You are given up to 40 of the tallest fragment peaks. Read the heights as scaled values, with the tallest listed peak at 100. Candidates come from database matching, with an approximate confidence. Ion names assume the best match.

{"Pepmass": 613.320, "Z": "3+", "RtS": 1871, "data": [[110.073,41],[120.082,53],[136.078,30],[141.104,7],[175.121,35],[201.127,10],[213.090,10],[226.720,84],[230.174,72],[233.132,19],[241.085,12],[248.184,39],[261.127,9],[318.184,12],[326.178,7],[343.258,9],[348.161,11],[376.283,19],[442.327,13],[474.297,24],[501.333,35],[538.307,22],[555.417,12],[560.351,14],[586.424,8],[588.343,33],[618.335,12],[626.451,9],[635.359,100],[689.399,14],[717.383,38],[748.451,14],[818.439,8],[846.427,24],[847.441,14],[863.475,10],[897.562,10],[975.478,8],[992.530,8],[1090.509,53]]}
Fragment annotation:
175.12: y_1
538.31: y_4
635.36: y_5
318.18: y_5^2
748.45: y_6
863.48: y_7
992.53: y_8
474.30: b_2
588.34: b_3
717.38: b_4
846.43: b_5
975.48: b_6
1090.51: b_7
618.34: y_5-NH3
560.35: a_3
689.40: a_4
818.44: a_5
201.13: internal-SL
233.13: internal-PY-CO
261.13: internal-PY
326.18: internal-DIP
348.16: internal-PYS
120.08: F immonium
136.08: Y immonium
230.17: cleaved tag
847.44: b_5 M+1
Matches:
- (tmt)-PFNEEEDIPYSLR (confidence 0.99)
Elemental formula: C80[13C]4H125N18[15N]O27
Explained intensity: 68%
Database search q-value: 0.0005
Neutral mass: 1836.938 Da
Residues whose order the peaks leave open: P1-F2, Y10-L12

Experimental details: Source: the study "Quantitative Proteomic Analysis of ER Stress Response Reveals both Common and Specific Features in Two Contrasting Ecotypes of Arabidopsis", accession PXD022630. Organism of origin: Arabidopsis thaliana. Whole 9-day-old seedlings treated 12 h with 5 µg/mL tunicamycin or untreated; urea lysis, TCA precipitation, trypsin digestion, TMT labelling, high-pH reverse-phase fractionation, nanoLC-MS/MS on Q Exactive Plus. Recorded for this sample: material: whole seedlings. Proteins were digested with trypsin. The method of fragmentation was HCD.